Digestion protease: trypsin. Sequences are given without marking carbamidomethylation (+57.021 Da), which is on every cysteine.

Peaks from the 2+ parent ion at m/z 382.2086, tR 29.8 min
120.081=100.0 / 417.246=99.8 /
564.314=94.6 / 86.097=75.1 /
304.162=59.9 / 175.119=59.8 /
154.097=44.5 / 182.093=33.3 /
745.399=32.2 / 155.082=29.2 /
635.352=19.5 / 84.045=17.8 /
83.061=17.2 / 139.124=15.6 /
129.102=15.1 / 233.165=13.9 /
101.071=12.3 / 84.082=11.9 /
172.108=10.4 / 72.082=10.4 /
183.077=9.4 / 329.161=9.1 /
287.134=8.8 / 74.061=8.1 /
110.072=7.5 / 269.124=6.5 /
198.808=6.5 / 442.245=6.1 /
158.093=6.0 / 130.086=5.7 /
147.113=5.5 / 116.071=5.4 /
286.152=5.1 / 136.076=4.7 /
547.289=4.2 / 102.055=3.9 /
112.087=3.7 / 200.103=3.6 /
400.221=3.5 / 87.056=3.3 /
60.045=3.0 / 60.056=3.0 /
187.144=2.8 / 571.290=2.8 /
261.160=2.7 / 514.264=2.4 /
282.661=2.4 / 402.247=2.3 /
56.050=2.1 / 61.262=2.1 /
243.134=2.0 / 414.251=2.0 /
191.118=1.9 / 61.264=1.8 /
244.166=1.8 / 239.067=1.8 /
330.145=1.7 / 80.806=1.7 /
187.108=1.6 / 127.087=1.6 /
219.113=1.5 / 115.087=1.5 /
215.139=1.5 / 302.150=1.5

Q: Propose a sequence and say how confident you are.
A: QASSSKR 90%

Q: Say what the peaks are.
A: 60.045 [imm. S], 84.045 [imm. Q-NH3], 84.082 [imm. K-NH3], 101.071 [a1], 112.087 [imm. R-NH3], 158.093 [y1-NH3], 172.108 [a2], 175.119 [y1], 182.093 [b2-H2O], 183.077 [b2-NH3], 200.103 [b2], 269.124 [b3-H2O], 282.661 [y5²⁺], 287.134 [b3], 547.289 [y5-NH3], 564.314 [y5], 571.290 [b6-H2O], 635.352 [y6]